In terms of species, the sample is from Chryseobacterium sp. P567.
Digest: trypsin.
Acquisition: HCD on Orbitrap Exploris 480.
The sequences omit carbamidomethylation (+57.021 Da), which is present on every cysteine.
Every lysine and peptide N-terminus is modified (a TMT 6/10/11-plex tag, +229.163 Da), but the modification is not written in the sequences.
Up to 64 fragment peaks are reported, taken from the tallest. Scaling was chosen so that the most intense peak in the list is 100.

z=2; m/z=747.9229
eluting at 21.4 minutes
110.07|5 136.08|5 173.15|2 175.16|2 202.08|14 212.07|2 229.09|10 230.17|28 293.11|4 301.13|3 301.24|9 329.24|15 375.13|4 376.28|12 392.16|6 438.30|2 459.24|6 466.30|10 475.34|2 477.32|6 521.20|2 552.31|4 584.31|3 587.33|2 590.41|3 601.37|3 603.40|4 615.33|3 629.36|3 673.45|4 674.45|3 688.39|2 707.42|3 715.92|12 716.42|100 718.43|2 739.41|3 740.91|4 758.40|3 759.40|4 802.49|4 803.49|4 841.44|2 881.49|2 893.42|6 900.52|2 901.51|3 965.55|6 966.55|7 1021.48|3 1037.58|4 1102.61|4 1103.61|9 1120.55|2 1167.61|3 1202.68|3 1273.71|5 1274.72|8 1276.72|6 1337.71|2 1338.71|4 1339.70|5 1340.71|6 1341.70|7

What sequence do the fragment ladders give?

The precursor appears at m/z 747.9229 with charge 2+; its neutral mass is 1493.831 Da.

y ladder (C-terminus first), start = water + proton (19.018):
y1 376.28: +357.26 = K(+229.16)
y2 477.32: +101.04 = T
y3 590.41: +113.09 = L/I
Whole peptide (MH+) minus the last y ion: 904.43 = an unassigned stretch

b series read N-terminus first; origin at a proton (1.007):
b1 329.24: +328.23 = V with the terminal +229.16
b2 466.30: +137.06 = H
b3 629.36: +163.06 = Y
b4 758.40: +129.04 = E

Joining the ladders at b 758.40 and y 590.41: 147.04 = M(+15.99)

Result: VHYEM(ox)ITK, 1493.832 Da (calculated). Note that the steps do not separate L from I.

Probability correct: 99%
Marked peaks: 110.07 immonium H | 136.08 immonium Y | 230.17 intact tag | 301.24 a1 | 329.24 b1 | 376.28 y1 | 438.30 a2 | 466.30 b2 | 477.32 y2 | 590.41 y3 | 601.37 a3 | 629.36 b3 | 715.92 prec-CH4SO++ | 739.41 prec-NH3++ | 758.40 b4 | 802.49 y5-CH4SO | 803.49 y5-CH4SO isotope | 841.44 b5-CH4SO | 965.55 y6-CH4SO | 1102.61 y7-CH4SO